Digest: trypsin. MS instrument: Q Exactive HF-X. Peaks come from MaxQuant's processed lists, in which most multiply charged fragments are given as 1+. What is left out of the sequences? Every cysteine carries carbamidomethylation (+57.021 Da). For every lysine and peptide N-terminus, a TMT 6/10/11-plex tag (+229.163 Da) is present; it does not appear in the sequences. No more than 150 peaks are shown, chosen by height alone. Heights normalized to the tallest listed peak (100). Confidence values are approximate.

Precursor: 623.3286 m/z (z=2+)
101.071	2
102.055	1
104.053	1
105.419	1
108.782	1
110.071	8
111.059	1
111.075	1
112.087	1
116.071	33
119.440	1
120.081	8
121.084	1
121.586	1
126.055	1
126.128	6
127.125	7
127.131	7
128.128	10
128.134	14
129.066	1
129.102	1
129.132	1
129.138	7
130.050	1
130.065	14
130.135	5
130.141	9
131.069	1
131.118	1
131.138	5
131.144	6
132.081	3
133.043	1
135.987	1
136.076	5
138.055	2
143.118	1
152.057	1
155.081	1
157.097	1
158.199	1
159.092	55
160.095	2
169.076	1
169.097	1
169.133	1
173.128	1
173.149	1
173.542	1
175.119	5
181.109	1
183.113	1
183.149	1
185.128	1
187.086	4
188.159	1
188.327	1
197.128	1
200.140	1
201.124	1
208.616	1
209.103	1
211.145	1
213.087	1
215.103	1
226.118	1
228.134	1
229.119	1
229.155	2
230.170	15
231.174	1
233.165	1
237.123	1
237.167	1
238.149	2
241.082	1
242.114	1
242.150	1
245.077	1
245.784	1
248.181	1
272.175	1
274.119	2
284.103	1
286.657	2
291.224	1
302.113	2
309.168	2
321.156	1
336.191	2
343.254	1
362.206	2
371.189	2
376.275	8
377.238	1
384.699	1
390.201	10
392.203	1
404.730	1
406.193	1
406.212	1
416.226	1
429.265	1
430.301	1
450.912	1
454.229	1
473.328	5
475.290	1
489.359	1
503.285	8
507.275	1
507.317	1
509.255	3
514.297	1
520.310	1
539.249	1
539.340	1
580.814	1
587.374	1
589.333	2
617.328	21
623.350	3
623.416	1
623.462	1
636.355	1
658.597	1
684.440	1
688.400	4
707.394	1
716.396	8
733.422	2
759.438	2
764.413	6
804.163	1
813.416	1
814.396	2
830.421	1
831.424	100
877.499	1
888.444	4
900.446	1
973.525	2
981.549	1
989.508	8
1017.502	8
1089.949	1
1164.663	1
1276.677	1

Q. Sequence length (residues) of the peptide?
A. 8 residues in total.

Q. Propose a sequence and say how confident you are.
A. CLNVDWIP
Posterior probability: 0.99
Close rivals: none

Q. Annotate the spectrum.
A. 831.424 = b5, 159.092 = W immonium, 116.071 = y1, 617.328 = b3, 230.170 = whole tag, 128.134 = reporter ion, 390.201 = b1, 128.128 = reporter ion, 130.141 = reporter ion, 989.508 = a6, 716.396 = b4, 1017.502 = b6, 503.285 = b2, 129.138 = reporter ion, 127.131 = reporter ion, 127.125 = reporter ion, 131.144 = reporter ion, 126.128 = reporter ion, 130.135 = reporter ion, 131.138 = reporter ion, 688.400 = a4, 589.333 = a3, 229.155 = y2, 274.119 = internal DW-28, 362.206 = a1, 302.113 = internal DW, 160.095 = W immonium M+1, 814.396 = b5-17, 475.290 = a2, 215.103 = internal VD, 129.132 = reporter ion, 200.140 = internal LN-28, 231.174 = whole tag M+1, 211.145 = y2-18, 133.043 = C(cam) immonium, 228.134 = internal LN, 813.416 = b5-18

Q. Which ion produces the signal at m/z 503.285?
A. The peak at m/z 503.285 belongs to b2, i.e. the first 2 residues (CL), charge 1+.